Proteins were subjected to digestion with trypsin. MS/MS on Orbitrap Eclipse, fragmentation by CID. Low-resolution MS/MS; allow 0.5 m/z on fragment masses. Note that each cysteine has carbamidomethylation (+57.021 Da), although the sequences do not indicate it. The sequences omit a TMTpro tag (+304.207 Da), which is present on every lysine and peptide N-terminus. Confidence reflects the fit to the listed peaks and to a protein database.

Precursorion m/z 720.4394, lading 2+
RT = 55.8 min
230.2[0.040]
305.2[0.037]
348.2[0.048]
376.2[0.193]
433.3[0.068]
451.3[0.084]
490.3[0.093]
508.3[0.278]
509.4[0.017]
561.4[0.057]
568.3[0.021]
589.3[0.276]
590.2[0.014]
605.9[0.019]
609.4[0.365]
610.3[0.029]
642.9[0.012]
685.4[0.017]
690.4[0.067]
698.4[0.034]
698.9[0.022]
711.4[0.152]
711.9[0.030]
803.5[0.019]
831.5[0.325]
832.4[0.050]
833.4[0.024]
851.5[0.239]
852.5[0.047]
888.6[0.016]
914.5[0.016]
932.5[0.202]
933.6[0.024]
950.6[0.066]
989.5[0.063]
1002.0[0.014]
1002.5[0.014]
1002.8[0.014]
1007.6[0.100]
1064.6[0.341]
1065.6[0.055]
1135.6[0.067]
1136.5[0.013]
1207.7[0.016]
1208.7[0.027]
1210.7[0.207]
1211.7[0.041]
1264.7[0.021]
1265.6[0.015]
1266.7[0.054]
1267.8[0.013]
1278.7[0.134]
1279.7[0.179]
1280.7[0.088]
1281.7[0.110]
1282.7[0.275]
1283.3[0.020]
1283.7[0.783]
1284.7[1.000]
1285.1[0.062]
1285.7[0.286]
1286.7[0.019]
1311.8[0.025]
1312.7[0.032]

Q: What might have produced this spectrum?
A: AGGVEITGK
P(correct): 99%
Competing matches: none

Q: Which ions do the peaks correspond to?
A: {"451.3": "y1", "508.3": "y2", "609.4": "y3", "851.5": "y5", "950.6": "y6", "1007.6": "y7", "1064.6": "y8", "376.2": "b1", "490.3": "b3", "589.3": "b4", "831.5": "b6", "932.5": "b7", "989.5": "b8", "914.5": "b7-H2O", "348.2": "a1", "561.4": "a4", "690.4": "a5", "711.4": "precursor-H2O++", "509.4": "y2 isotope", "590.2": "b4 isotope", "610.3": "y3 isotope", "832.4": "b6 isotope", "852.5": "y5 isotope", "1065.6": "y8 isotope"}

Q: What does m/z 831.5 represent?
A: At m/z 831.5 the ion is b6, which denotes the first 6 residues (AGGVEI), charge 1+.

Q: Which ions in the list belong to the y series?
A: y1, y2, y3, y5, y6, y7 and y8.

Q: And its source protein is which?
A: Ig-like domain repeat protein (KY5_5117, A0A291QFC0), residues 515 to 523.

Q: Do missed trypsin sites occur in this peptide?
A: It has none.